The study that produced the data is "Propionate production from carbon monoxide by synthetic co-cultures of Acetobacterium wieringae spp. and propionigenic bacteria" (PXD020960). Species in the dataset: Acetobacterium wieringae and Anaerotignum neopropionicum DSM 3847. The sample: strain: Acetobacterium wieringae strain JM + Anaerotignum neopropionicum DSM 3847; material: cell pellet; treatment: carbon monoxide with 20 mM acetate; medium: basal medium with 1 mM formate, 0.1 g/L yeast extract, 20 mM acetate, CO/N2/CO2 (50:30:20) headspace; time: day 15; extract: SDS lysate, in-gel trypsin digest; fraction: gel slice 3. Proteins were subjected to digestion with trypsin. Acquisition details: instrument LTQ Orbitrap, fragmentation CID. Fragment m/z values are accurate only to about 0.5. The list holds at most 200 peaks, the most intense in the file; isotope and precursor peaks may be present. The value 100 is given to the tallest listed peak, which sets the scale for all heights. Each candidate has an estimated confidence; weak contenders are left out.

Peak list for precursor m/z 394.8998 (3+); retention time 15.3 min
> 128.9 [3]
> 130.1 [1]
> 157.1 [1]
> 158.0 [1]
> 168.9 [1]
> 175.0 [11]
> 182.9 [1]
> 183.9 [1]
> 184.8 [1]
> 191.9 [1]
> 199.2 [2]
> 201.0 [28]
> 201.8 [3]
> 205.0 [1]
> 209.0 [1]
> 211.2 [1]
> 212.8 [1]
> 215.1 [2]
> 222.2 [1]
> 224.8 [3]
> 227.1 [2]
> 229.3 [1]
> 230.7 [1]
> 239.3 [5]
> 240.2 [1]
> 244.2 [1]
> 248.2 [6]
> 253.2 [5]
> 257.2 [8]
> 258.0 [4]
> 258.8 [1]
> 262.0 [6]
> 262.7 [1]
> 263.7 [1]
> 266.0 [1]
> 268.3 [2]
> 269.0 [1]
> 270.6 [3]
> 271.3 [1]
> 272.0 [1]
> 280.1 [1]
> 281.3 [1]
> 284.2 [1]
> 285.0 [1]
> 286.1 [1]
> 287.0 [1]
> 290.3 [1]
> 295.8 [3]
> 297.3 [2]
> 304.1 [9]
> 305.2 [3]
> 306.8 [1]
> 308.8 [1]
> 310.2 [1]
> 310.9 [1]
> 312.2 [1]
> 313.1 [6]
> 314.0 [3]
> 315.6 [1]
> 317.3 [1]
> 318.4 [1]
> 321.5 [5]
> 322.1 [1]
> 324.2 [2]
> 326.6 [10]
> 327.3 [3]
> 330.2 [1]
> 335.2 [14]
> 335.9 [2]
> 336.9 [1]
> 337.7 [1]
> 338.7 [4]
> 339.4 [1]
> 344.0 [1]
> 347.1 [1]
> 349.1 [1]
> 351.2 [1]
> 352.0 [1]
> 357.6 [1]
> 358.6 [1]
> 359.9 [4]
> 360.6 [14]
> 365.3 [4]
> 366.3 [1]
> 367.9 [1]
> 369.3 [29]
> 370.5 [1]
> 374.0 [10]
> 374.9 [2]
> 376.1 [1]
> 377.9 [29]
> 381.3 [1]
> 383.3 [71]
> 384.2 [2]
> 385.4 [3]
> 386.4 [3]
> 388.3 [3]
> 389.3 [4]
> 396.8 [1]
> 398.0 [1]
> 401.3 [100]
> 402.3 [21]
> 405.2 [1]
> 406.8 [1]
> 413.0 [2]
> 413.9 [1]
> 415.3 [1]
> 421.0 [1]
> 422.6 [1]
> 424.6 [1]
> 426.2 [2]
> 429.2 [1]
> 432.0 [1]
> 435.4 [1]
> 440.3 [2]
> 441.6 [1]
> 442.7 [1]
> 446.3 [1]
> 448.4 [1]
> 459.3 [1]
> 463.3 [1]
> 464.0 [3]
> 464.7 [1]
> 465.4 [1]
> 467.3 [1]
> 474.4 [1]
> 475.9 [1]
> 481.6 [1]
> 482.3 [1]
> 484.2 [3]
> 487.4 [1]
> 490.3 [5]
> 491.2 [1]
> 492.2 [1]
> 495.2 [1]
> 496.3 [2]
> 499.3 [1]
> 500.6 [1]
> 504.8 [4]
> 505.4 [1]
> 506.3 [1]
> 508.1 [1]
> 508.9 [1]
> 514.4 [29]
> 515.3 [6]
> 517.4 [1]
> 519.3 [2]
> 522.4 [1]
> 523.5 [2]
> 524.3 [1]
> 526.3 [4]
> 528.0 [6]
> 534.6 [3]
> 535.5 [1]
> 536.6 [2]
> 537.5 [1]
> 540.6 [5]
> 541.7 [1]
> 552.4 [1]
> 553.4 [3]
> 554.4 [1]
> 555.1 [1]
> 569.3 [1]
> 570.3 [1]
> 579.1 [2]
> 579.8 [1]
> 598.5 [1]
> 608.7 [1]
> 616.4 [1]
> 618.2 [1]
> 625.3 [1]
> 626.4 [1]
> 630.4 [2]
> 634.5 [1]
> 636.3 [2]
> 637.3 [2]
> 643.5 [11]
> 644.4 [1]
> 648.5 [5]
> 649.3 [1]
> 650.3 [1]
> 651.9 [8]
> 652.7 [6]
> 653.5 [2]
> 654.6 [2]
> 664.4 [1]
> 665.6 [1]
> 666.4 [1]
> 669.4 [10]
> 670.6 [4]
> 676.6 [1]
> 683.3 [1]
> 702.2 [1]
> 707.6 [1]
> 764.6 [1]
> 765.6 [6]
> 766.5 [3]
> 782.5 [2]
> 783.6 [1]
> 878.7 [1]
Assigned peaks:
ion	m/z
y1	175.0
y2	304.1
y3	401.3
y3^2+	201.0
y4	514.4
y5	643.5
b2	257.2
b6	669.4
b6^2+	335.2
y3 isotope	402.3
y4 isotope	515.3
y5 isotope	644.4
b6 isotope	670.6
Call: KKPSVEIPER
Confidence in the match: 0.99
Modified residues: none
Explained intensity: 36%
Backbone bonds with an ion: 6 of 9
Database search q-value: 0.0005
Precursor neutral mass: 1181.678 Da
Order taken from the database: P3-V5